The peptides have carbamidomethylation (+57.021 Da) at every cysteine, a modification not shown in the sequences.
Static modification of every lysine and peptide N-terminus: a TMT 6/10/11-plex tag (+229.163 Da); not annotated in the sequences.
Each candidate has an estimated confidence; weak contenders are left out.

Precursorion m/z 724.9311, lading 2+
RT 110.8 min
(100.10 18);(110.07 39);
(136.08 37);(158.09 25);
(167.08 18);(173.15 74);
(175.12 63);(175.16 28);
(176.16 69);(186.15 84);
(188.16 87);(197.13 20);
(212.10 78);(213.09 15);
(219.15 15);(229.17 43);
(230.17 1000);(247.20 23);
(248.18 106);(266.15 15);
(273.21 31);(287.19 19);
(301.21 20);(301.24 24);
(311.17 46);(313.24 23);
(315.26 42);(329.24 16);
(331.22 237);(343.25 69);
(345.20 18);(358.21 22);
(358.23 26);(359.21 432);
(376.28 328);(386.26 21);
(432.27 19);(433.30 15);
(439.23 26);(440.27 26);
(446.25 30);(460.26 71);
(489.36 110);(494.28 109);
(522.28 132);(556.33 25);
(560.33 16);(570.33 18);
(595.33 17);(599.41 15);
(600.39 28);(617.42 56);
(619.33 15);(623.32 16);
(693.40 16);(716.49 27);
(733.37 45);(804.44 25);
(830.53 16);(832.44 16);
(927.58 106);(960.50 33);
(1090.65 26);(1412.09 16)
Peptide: EYPNVQIK, 0.99
Modifications: only the fixed ones
Formula: C61[13C]8H111N13[15N]2O18
Precursor mass error: +2.5 ppm
Share of listed intensity explained: 68%
Observed mass: 1447.848 Da
Residues the ladder does not order: none
What each peak is:
  376.28 y1
  489.36 y2
  617.42 y3
  716.49 y4
  830.53 y5
  927.58 y6
  1090.65 y7
  359.21 b1
  522.28 b2
  619.33 b3
  733.37 b4
  832.44 b5
  960.50 b6
  599.41 y3-H2O
  600.39 y3-NH3
  331.22 a1
  494.28 a2
  804.44 a5
  212.10 internal PN
  311.17 internal PNV
  439.23 internal PNVQ
  136.08 imm. Y
  230.17 intact tag

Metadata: The proteins had been digested by trypsin. Peptides were fragmented with HCD and the spectra were recorded on Q Exactive HF.